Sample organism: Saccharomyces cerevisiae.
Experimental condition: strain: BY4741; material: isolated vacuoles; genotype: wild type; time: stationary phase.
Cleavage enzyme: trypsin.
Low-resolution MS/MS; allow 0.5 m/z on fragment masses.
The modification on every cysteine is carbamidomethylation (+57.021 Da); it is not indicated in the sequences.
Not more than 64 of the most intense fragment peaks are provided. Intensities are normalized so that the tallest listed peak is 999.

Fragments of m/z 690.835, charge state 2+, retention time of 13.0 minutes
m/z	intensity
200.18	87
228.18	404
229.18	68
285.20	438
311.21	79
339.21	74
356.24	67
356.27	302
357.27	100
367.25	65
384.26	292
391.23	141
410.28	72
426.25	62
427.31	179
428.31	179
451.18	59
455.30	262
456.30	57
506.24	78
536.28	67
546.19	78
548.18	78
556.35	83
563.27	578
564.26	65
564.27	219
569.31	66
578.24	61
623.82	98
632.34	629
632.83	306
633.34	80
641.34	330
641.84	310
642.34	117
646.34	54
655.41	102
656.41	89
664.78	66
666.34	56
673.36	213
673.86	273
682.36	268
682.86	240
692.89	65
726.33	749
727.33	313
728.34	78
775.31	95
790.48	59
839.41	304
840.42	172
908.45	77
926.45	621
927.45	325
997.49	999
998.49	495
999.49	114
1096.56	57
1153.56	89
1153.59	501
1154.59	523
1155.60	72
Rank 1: VQGVASLYGDDEK
Certainty: near certain
PTMs: none
Elemental formula: C59H93N15O23
Calculated monoisotopic mass: 1379.6569 Da
Explained intensity: 61%
Cleavages seen: 10 of 12
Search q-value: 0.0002
Protein: Vacuolar transporter chaperone complex subunit 2 (VTC2, P43585)
Protein positions: 524-536
Protein's organism: Saccharomyces cerevisiae
Order not fixed by the main ion series: D11-K13
Explained peaks: 200.18: a_2; 228.18: b_2; 285.20: b_3; 356.27: a_4; 367.25: b_4-NH3; 384.26: b_4; 391.23: y_3; 427.31: a_5; 455.30: b_5; 456.30: b_5 isotope; 506.24: y_4; 546.19: y_5-NH3; 563.27: y_5; 564.26: y_5 isotope; 641.34: y_12^2; 655.41: b_7; 726.33: y_6; 727.33: y_6 isotope; 790.48: a_8; 839.41: y_7; 840.42: y_7 isotope; 908.45: y_8-H2O; 926.45: y_8; 927.45: y_8 isotope; 997.49: y_9; 998.49: y_9 isotope; 1096.56: y_10; 1153.59: y_11